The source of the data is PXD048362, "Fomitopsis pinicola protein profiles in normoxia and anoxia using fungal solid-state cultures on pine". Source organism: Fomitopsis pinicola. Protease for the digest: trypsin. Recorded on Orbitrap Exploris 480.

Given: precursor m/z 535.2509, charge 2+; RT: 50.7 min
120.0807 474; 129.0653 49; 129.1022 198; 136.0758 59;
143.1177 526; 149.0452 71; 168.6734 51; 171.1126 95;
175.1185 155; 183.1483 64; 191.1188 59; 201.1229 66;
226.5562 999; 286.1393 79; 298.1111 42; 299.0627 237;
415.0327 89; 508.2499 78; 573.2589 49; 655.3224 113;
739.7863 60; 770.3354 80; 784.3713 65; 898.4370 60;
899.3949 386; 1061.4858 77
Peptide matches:
#1 AVDEFGFER | 99%
Mods: none
Molecular formula: C48H68N12O16
Monoisotopic mass: 1068.4876 Da
Precursor mass error: -0.4 ppm
Explained intensity: 46%
Bond coverage: 5 of 8
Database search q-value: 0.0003
Neutral mass: 1068.487 Da
Stretches of unproven order: A1-V2, G6-E8
Interpreted peaks: 120.0807 = immonium F | 143.1177 = a2 | 171.1126 = b2 | 175.1185 = y1 | 286.1393 = b3 | 508.2499 = y4 | 655.3224 = y5 | 784.3713 = y6 | 899.3949 = y7